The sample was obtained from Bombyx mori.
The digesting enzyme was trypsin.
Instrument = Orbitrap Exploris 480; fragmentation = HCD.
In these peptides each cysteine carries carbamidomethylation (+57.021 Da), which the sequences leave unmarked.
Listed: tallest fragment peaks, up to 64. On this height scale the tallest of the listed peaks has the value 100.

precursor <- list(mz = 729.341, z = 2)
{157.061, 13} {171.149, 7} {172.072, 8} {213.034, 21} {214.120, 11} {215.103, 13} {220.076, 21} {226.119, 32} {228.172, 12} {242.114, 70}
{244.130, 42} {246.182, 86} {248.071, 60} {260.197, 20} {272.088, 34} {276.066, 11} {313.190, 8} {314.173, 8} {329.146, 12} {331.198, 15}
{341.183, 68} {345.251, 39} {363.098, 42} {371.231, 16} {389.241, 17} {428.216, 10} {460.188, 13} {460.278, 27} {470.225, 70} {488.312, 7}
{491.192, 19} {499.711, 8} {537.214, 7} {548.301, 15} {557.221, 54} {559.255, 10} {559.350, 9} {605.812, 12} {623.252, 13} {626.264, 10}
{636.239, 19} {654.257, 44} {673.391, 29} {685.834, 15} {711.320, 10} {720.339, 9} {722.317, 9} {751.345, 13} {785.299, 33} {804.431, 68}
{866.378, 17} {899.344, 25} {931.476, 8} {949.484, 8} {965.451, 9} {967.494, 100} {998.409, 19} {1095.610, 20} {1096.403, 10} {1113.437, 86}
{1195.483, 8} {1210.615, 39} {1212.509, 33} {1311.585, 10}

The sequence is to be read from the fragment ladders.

Precursor m/z = 729.341, charge = 2+, neutral mass = 1456.667 Da.

y series | from C-terminus | start H2O + H+ (19.018):
y2 246.182: +227.164 = maybe K + V; order not shown
y3 345.251: +99.069 = V
y4 460.278: +115.027 = D
y5 559.350: +99.072 = V
y6 673.391: +114.041 = N
y7 804.431: +131.040 = M
y8 967.494: +163.063 = Y
y10 1210.615: +243.121 = maybe D + K, or R + S; order not shown
Whole peptide (MH+) minus the last y ion: 247.06 = maybe C(+57.02) + S; order not shown

Starting from a proton (1.007), the b series reads from the N-terminus:
b2 248.071: +247.064 = maybe C(+57.02) + S; order not shown
b3 363.098: +115.027 = D
b4 491.192: +128.094 = K
b5 654.257: +163.065 = Y
b6 785.299: +131.042 = M
b7 899.344: +114.045 = N
b8 998.409: +99.065 = V
b9 1113.437: +115.028 = D
b10 1212.509: +99.072 = V
b11 1311.585: +99.076 = V
From the end of the b ladder to the whole peptide (MH+, less water): 128.08 = K

The steps fix {247.064}DKYMNVDVVK, where a mass stands for residues that they leave open.

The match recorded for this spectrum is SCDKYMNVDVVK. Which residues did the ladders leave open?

The gap of 247.064 is SC[+57.0215], calculated 247.063.
Calculated mass 1456.669 Da; observed 1456.667 Da.

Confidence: confident
Explained peaks:
214.120,internal NV
215.103,internal VD
220.076,a2
228.172,y2-H2O
244.130,internal DK
246.182,y2
248.071,b2
276.066,internal CD
314.173,internal VDV
329.146,internal NVD
345.251,y3
363.098,b3
428.216,internal NVDV
460.188,internal MNVD
460.278,y4
491.192,b4
499.711,b8 2+
548.301,y9 2+
557.221,b9 2+
559.350,y5
605.812,y10 2+
626.264,a5
654.257,b5
673.391,y6
685.834,y11 2+
720.339,precursor-H2O 2+
785.299,b6
804.431,y7
899.344,b7
949.484,y8-H2O
967.494,y8
998.409,b8
1096.403,b9-NH3
1113.437,b9
1195.483,b10-NH3
1210.615,y10
1212.509,b10
1311.585,b11